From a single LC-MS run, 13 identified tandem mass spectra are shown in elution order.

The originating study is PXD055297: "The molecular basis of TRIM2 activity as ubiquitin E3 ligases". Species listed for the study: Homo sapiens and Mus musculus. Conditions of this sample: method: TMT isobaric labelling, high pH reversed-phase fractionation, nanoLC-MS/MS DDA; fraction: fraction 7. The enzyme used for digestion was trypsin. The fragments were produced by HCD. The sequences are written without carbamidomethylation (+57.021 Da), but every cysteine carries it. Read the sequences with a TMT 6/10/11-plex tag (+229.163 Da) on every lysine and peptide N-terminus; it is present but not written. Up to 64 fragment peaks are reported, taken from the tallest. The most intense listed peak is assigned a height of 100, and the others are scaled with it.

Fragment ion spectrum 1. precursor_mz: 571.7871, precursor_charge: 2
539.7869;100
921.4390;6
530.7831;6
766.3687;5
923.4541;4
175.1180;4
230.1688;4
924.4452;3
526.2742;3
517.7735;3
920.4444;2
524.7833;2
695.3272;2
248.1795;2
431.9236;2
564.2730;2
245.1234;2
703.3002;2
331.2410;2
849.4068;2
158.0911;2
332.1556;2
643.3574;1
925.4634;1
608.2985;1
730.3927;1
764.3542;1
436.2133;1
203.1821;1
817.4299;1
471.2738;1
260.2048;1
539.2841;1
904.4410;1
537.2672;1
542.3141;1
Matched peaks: 539.7869 -> precursor-CH4SO^2; 766.3687 -> y8; 175.1180 -> y1; 230.1688 -> cleaved tag; 695.3272 -> y7; 245.1234 -> y2-NH3; 158.0911 -> y1-NH3; 332.1556 -> y3-NH3; 643.3574 -> b5-CH4SO; 608.2985 -> y6; 730.3927 -> b6-CH4SO; 436.2133 -> y4; 471.2738 -> b3-CH4SO; 537.2672 -> y5; 542.3141 -> b4-CH4SO
Matches:
1. M(+15.99)ASATSSSR (prob. 0.90)
Elemental formula: C41[13C]4H80N13[15N]O18S; Backbone bonds with an ion: 6 of 8; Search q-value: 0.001

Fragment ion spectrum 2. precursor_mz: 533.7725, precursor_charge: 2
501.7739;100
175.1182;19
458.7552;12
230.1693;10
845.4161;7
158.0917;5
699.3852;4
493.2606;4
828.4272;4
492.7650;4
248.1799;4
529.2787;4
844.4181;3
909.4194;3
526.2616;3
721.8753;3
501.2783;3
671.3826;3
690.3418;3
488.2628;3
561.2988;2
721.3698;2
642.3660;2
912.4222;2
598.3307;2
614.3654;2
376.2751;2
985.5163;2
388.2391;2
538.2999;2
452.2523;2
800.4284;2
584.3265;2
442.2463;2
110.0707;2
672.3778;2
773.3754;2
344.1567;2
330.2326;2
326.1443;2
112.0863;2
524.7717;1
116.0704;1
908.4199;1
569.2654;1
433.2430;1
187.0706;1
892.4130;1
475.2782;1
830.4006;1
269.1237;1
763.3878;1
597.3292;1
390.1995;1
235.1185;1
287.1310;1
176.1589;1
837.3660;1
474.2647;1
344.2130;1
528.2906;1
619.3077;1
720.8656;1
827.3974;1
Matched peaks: 501.7739 -> precursor-CH4SO^2; 175.1182 -> y1; 230.1693 -> cleaved tag; 158.0917 -> y1-NH3; 699.3852 -> b5-CH4SO; 828.4272 -> b6-CH4SO; 529.2787 -> b3-CH4SO; 690.3418 -> y6; 561.2988 -> y5; 642.3660 -> b4-CH4SO; 442.2463 -> b2-CH4SO; 344.1567 -> y3-NH3; 112.0863 -> immonium R-NH3; 524.7717 -> precursor-H2O^2; 892.4130 -> b6; 763.3878 -> b5; 287.1310 -> y2-NH3; 474.2647 -> y4
Matches:
1. M(+15.99)ESLGER (prob. 0.85)
Elemental formula: C40[13C]4H76N11[15N]O16S; Backbone bonds with an ion: 5 of 6; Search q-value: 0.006

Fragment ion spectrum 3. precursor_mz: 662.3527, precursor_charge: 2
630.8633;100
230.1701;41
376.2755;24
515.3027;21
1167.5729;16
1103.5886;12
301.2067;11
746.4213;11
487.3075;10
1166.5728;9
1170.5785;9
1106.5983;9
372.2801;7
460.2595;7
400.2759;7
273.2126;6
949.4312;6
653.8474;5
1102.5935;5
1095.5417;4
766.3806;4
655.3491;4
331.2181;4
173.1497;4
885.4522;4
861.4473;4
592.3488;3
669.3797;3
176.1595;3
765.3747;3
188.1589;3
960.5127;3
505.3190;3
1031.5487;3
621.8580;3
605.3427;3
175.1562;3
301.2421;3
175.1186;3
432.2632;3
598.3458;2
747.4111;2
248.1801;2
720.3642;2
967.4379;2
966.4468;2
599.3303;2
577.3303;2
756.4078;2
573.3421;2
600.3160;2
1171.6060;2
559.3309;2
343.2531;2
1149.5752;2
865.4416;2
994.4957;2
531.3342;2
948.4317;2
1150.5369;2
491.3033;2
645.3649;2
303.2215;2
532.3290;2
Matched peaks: 230.1701 -> cleaved tag; 376.2755 -> y1; 460.2595 -> b2; 653.8474 -> precursor-NH3^2; 331.2181 -> b1; 765.3747 -> y5; 605.3427 -> y4; 432.2632 -> a2; 559.3309 -> b3; 531.3342 -> a3; 948.4317 -> b7; 491.3033 -> y2; 303.2215 -> a1
Matches:
1. TEVCGGDK (prob. 0.90)
Elemental formula: C49[13C]8H96N12[15N]2O19S; Backbone bonds with an ion: 6 of 7; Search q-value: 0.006

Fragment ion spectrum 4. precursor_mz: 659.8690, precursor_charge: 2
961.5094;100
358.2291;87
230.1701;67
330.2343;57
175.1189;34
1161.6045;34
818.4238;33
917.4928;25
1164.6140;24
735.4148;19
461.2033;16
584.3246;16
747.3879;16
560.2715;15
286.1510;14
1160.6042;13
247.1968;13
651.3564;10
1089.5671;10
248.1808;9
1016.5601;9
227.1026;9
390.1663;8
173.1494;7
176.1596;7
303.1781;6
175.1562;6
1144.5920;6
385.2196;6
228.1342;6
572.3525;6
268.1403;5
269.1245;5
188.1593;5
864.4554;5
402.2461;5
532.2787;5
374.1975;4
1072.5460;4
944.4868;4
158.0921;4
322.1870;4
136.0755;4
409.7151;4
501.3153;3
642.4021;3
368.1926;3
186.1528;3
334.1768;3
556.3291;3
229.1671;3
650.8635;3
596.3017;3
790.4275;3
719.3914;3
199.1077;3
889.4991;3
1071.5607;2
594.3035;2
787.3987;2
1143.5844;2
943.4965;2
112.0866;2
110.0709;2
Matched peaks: 961.5094 -> y8; 358.2291 -> b1; 230.1701 -> cleaved tag; 330.2343 -> a1; 175.1189 -> y1; 818.4238 -> b5; 917.4928 -> b6; 735.4148 -> y6; 461.2033 -> int. PEYA; 584.3246 -> b3; 747.3879 -> b4; 560.2715 -> int. PEYAV; 286.1510 -> y2-NH3; 651.3564 -> precursor-NH3^2; 1016.5601 -> b7; 227.1026 -> int. PE; 390.1663 -> int. PEY; 303.1781 -> y2; 385.2196 -> y3-NH3; 228.1342 -> int. VQ; 572.3525 -> y5; 864.4554 -> y7; 402.2461 -> y3; 944.4868 -> y8-NH3; 158.0921 -> y1-NH3; 136.0755 -> immonium Y; 501.3153 -> y4; 334.1768 -> int. YAV; 556.3291 -> a3; 650.8635 -> precursor-H2O^2; 790.4275 -> a5; 719.3914 -> a4; 199.1077 -> int. PE-CO; 889.4991 -> a6; 943.4965 -> y8-H2O; 112.0866 -> immonium R-NH3
Matches:
1. QPEYAVVQR (prob. 0.99)
Elemental formula: C56[13C]4H96N15[15N]O17; Backbone bonds with an ion: 8 of 8; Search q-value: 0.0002

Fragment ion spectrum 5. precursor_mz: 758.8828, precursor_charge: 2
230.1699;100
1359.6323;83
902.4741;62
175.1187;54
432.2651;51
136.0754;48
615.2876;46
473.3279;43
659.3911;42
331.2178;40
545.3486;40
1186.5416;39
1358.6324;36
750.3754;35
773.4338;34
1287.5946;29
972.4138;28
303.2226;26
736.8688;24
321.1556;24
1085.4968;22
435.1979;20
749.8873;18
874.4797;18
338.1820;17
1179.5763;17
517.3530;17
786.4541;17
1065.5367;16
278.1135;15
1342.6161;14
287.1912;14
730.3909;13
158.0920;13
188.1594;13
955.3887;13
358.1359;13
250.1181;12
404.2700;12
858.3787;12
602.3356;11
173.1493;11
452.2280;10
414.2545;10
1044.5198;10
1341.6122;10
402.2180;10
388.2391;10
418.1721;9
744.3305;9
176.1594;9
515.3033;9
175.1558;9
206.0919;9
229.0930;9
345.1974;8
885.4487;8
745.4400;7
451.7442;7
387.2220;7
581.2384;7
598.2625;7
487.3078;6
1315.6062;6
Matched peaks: 230.1699 -> cleaved tag; 902.4741 -> b6; 175.1187 -> y1; 432.2651 -> b2; 136.0754 -> immonium Y; 615.2876 -> y4; 659.3911 -> b4; 331.2178 -> b1; 545.3486 -> b3; 1186.5416 -> y9; 750.3754 -> precursor-NH3^2; 773.4338 -> b5; 972.4138 -> y7; 303.2226 -> a1; 321.1556 -> y2-NH3; 1085.4968 -> y8; 435.1979 -> y3-NH3; 874.4797 -> a6; 338.1820 -> y2; 1179.5763 -> b8; 517.3530 -> a3; 1065.5367 -> b7; 278.1135 -> int. YN; 158.0920 -> y1-NH3; 955.3887 -> y7-NH3; 358.1359 -> int. NNE; 250.1181 -> int. YN-CO; 404.2700 -> a2; 858.3787 -> y6; 452.2280 -> y3; 414.2545 -> b2-H2O; 744.3305 -> y5; 229.0930 -> int. NN; 885.4487 -> b6-NH3; 745.4400 -> a5; 598.2625 -> y4-NH3
Matches:
1. TTINNEYNYR (prob. 0.99)
Elemental formula: C63[13C]4H102N17[15N]O22; Backbone bonds with an ion: 9 of 9; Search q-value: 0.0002
Apparently also in the isolation window: DGLSQPSEPK/2 at m/z 758.42, with 402.2180 -> b2; 473.3279 -> y2; 515.3033 -> b3; 602.3356 -> b4; 730.3909 -> b5; 786.4541 -> y5

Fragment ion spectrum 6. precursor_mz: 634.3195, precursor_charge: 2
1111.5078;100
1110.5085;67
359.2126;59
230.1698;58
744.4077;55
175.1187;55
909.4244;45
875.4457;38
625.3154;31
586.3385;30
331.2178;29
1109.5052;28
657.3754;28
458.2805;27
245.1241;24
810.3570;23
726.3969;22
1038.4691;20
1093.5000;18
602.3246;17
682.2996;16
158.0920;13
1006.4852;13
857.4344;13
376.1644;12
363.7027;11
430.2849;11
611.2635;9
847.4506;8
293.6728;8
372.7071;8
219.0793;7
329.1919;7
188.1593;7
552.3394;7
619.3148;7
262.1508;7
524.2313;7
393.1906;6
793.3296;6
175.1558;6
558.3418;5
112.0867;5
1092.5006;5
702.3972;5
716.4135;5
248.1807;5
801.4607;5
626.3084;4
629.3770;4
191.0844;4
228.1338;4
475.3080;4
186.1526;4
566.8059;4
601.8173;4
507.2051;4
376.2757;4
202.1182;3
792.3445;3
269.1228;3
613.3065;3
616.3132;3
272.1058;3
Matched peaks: 359.2126 -> b1; 230.1698 -> cleaved tag; 744.4077 -> b5; 175.1187 -> y1; 909.4244 -> y8; 875.4457 -> b6; 625.3154 -> precursor-H2O^2; 586.3385 -> b3; 331.2178 -> a1; 657.3754 -> b4; 458.2805 -> b2; 245.1241 -> y2-NH3; 810.3570 -> y7; 726.3969 -> b5-H2O; 682.2996 -> y6; 158.0920 -> y1-NH3; 1006.4852 -> b7; 857.4344 -> b6-H2O; 376.1644 -> y3-NH3; 430.2849 -> a2; 611.2635 -> y5; 847.4506 -> a6; 219.0793 -> int. SM; 262.1508 -> y2; 524.2313 -> y4; 393.1906 -> y3; 793.3296 -> y7-NH3; 558.3418 -> a3; 112.0867 -> immonium R-NH3; 716.4135 -> a5; 629.3770 -> a4; 191.0844 -> int. SM-CO; 228.1338 -> int. VQ; 507.2051 -> y4-NH3; 792.3445 -> y7-H2O
Matches:
1. EVQASMMSR (prob. 0.99)
Elemental formula: C48[13C]4H91N14[15N]O17S2; Backbone bonds with an ion: 8 of 8; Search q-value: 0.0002

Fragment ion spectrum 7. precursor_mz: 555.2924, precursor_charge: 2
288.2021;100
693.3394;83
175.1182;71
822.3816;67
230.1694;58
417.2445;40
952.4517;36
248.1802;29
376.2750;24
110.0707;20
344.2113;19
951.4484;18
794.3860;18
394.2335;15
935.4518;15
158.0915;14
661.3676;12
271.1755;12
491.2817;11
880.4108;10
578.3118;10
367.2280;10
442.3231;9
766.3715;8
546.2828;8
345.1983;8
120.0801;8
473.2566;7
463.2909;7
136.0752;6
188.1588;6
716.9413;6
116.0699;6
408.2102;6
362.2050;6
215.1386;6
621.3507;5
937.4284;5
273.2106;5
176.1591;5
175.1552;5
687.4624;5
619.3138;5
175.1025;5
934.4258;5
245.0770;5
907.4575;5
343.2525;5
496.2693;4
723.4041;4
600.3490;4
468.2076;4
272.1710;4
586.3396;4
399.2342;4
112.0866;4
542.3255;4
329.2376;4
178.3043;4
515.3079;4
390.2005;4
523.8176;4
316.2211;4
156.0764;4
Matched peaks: 288.2021 -> y2; 693.3394 -> b4; 175.1182 -> y1; 822.3816 -> b5; 230.1694 -> cleaved tag; 417.2445 -> y3; 344.2113 -> b1; 794.3860 -> a5; 158.0915 -> y1-NH3; 271.1755 -> y2-NH3; 491.2817 -> b2; 578.3118 -> b3; 766.3715 -> y6; 546.2828 -> precursor-H2O^2; 120.0801 -> immonium F; 245.0770 -> int. DE; 399.2342 -> y3-H2O; 112.0866 -> immonium R-NH3; 316.2211 -> a1
Matches:
1. NFSDEIR (prob. 0.99)
Elemental formula: C45[13C]4H77N12[15N]O16; Backbone bonds with an ion: 6 of 6; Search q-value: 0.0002

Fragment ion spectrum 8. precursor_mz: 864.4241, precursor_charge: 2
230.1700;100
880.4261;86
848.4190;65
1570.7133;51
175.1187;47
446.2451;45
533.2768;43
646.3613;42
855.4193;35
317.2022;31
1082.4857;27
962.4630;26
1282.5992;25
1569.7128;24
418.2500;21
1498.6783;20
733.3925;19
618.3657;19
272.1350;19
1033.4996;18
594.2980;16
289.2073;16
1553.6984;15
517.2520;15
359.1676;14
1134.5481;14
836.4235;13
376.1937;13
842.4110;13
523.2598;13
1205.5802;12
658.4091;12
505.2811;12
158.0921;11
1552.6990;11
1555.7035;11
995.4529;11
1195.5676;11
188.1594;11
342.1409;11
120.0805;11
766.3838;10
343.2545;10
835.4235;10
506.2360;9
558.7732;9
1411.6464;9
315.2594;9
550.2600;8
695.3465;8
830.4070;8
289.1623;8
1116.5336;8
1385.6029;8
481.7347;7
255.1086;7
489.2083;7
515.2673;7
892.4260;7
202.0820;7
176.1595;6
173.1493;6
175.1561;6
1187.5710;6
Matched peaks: 230.1700 -> cleaved tag; 880.4261 -> y8; 848.4190 -> b6; 175.1187 -> y1; 446.2451 -> b2; 533.2768 -> b3; 646.3613 -> b4; 855.4193 -> precursor-H2O^2; 317.2022 -> b1; 1082.4857 -> y10; 962.4630 -> b7; 1282.5992 -> y12; 418.2500 -> a2; 733.3925 -> b5; 618.3657 -> a4; 272.1350 -> y2-NH3; 1033.4996 -> b8; 594.2980 -> y5; 289.2073 -> a1; 359.1676 -> y3-NH3; 1134.5481 -> b9; 376.1937 -> y3; 523.2598 -> y4; 1205.5802 -> b10; 505.2811 -> a3; 158.0921 -> y1-NH3; 995.4529 -> y9; 1195.5676 -> y11; 120.0805 -> immonium F; 766.3838 -> y7; 506.2360 -> y4-NH3; 1411.6464 -> y13; 695.3465 -> y6; 830.4070 -> b6-H2O; 289.1623 -> y2; 1116.5336 -> b9-H2O; 515.2673 -> b3-H2O; 202.0820 -> int. SN; 1187.5710 -> b10-H2O
Matches:
1. SESLSDNATAFSNR (prob. 0.99)
Elemental formula: C68[13C]4H115N20[15N]O28; Backbone bonds with an ion: 13 of 13; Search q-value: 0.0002

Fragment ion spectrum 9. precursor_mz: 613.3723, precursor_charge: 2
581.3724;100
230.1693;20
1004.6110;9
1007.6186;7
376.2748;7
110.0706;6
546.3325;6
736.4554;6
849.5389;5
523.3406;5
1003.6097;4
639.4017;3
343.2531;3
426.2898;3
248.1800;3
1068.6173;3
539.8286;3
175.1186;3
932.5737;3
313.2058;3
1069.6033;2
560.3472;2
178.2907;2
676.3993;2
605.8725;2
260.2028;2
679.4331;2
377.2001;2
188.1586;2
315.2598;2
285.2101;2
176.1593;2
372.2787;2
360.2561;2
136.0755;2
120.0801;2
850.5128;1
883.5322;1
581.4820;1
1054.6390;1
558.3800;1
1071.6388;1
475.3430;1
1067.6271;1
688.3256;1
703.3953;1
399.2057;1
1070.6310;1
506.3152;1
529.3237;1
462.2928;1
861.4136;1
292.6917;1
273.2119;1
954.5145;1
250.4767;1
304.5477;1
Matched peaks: 581.3724 -> precursor-CH4SO^2; 230.1693 -> cleaved tag; 376.2748 -> y1; 736.4554 -> y5; 849.5389 -> y6; 523.3406 -> y2; 639.4017 -> b5-CH4SO; 426.2898 -> b2-CH4SO; 679.4331 -> y4; 377.2001 -> b1; 120.0801 -> immonium F; 703.3953 -> b5; 506.3152 -> y2-NH3; 462.2928 -> a2
Matches:
1. M(+15.99)LGGVFK (prob. 0.90)
Elemental formula: C51[13C]8H98N10[15N]2O13S; Backbone bonds with an ion: 5 of 6; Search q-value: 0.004

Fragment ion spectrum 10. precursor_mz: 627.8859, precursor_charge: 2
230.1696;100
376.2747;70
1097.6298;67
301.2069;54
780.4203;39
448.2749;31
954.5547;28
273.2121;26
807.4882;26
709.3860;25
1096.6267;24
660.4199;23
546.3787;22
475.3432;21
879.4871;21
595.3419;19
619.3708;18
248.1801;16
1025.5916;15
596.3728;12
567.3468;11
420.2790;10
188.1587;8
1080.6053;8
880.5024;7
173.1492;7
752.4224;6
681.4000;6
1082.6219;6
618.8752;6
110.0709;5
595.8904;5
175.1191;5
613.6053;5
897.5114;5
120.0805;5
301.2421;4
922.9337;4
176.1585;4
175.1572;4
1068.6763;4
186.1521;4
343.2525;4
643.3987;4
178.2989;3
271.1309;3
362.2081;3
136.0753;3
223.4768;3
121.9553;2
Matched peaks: 230.1696 -> cleaved tag; 376.2747 -> y1; 301.2069 -> b1; 780.4203 -> b5; 448.2749 -> b2; 954.5547 -> y6; 273.2121 -> a1; 807.4882 -> y5; 709.3860 -> b4; 660.4199 -> y4; 546.3787 -> y3; 475.3432 -> y2; 879.4871 -> b6; 595.3419 -> b3; 619.3708 -> precursor-NH3^2; 567.3468 -> a3; 420.2790 -> a2; 752.4224 -> a5; 618.8752 -> precursor-H2O^2; 120.0805 -> immonium F; 643.3987 -> y4-NH3
Matches:
1. AFFNAVK (prob. 0.99)
Elemental formula: C55[13C]8H97N11[15N]2O13; Backbone bonds with an ion: 6 of 6; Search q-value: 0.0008

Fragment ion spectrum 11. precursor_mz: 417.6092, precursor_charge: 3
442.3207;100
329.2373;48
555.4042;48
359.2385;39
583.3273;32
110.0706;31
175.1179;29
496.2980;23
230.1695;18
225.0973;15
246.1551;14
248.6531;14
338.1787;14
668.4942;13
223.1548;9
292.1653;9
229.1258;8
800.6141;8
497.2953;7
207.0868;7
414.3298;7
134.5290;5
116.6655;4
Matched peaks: 442.3207 -> b2; 329.2373 -> b1; 555.4042 -> b3; 359.2385 -> y3; 583.3273 -> y5; 110.0706 -> immonium H; 175.1179 -> y1; 496.2980 -> y4; 230.1695 -> cleaved tag; 225.0973 -> int. SH; 246.1551 -> y2; 248.6531 -> y4^2; 338.1787 -> int. LSH; 668.4942 -> b4; 292.1653 -> y5^2; 229.1258 -> y2-NH3; 207.0868 -> int. SH-H2O; 414.3298 -> a2
Matches:
1. VLLLSHLAR (prob. 0.99)
Elemental formula: C55[13C]4H104N15[15N]O13; Backbone bonds with an ion: 8 of 8; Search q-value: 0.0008

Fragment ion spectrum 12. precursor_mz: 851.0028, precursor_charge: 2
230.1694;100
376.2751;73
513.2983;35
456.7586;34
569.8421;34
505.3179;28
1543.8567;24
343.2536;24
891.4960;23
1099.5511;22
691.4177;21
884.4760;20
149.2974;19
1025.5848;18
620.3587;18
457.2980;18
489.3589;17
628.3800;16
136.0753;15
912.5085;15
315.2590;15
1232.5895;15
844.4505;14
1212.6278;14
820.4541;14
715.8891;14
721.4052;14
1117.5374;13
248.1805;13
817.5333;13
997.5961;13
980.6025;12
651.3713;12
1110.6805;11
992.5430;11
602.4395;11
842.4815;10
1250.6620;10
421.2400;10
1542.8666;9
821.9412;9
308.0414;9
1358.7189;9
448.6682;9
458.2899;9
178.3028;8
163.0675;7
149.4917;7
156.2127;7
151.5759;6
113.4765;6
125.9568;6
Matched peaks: 230.1694 -> cleaved tag; 376.2751 -> y1; 343.2536 -> b1; 1099.5511 -> b7; 884.4760 -> b5; 620.3587 -> b3; 457.2980 -> b2; 489.3589 -> y2; 136.0753 -> immonium Y; 315.2590 -> a1; 1212.6278 -> b8; 721.4052 -> b4; 817.5333 -> y5; 980.6025 -> y6; 602.4395 -> y3; 842.4815 -> precursor-NH3^2
Matches:
1. LNYTYSQLLK (prob. 0.99)
Elemental formula: C74[13C]8H131N15[15N]2O21; Backbone bonds with an ion: 8 of 9; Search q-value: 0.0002

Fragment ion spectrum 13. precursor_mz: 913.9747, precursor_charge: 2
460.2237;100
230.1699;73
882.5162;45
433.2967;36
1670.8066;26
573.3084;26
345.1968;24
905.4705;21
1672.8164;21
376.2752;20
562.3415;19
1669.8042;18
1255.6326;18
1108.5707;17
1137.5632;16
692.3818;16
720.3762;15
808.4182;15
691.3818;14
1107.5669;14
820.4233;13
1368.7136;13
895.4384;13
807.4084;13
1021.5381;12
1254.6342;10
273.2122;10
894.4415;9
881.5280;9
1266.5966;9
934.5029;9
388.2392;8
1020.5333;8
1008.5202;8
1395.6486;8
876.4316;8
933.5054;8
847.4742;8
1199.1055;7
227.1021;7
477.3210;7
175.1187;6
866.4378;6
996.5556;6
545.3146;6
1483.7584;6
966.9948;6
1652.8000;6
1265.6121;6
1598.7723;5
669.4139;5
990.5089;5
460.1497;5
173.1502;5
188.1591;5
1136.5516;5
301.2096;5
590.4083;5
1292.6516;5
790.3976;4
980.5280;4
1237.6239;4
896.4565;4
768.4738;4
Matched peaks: 460.2237 -> b2; 230.1699 -> cleaved tag; 433.2967 -> y2; 573.3084 -> b3; 345.1968 -> b1; 376.2752 -> y1; 562.3415 -> y3; 1108.5707 -> y8 isotope; 692.3818 -> a4; 720.3762 -> b4; 691.3818 -> y4; 1107.5669 -> y8; 820.4233 -> y5; 807.4084 -> b5; 1254.6342 -> y9; 894.4415 -> b6; 934.5029 -> y6 isotope; 1020.5333 -> y7; 876.4316 -> b6-H2O; 933.5054 -> y6; 545.3146 -> a3; 1265.6121 -> b9; 1237.6239 -> y9-NH3
Matches:
1. DDIFSSLEEEGK (prob. 0.99)
Elemental formula: C74[13C]8H129N15[15N]2O29; Backbone bonds with an ion: 11 of 11; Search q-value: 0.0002